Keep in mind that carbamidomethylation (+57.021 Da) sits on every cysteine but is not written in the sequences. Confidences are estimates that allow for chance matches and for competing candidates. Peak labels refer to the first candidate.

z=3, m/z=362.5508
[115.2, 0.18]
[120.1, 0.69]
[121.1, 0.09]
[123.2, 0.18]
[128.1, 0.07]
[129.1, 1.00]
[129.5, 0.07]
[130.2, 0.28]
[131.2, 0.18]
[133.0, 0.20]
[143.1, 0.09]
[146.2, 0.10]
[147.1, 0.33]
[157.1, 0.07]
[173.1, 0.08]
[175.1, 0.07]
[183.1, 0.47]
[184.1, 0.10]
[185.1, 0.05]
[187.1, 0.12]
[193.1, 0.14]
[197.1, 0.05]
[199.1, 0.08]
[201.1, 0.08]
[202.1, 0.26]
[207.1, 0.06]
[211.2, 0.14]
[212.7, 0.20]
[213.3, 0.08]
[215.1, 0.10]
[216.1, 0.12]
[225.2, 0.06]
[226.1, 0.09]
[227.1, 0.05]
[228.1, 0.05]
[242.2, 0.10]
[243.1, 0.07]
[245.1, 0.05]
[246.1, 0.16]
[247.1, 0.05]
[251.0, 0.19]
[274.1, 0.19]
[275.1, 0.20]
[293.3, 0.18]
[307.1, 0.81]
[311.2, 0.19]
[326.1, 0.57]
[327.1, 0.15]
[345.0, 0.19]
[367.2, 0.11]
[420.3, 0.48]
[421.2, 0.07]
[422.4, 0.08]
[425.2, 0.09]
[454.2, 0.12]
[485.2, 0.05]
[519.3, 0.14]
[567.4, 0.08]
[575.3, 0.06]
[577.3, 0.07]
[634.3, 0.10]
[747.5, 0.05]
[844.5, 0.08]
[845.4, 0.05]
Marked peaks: y1 +K 147.1, y2 +C 307.1, y3 +L 420.3, y4 +V 519.3, y5 +D 634.3, y6 +I 747.5, y7 +P 844.5, b2 +LK 242.2, b5 +PID 567.4, y1-H2O 129.1, b2-NH3 225.2, a3 311.2, y3 iso1 421.2, y7 iso1 845.4
Plausible peptides:
#1 LKPIDVLCK: 0.99
Mods: only the fixed ones
Elemental formula: C49H88N12O13S
Mass error: -0.8 ppm
Matched intensity: 33%
Bonds covered: 7 of 8
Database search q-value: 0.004
Residues whose order the peaks leave open: L1-K2

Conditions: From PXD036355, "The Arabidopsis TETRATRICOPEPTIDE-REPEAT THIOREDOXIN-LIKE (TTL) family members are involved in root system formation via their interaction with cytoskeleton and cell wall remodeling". The biological material was derived from Arabidopsis thaliana. The sample: material: seedlings (2-week-old); extract: anti-GFP immunoprecipitate. Proteins were proteolysed with trypsin. Mass spectrometer: Orbitrap Fusion. Low-resolution MS/MS; allow 0.5 m/z on fragment masses.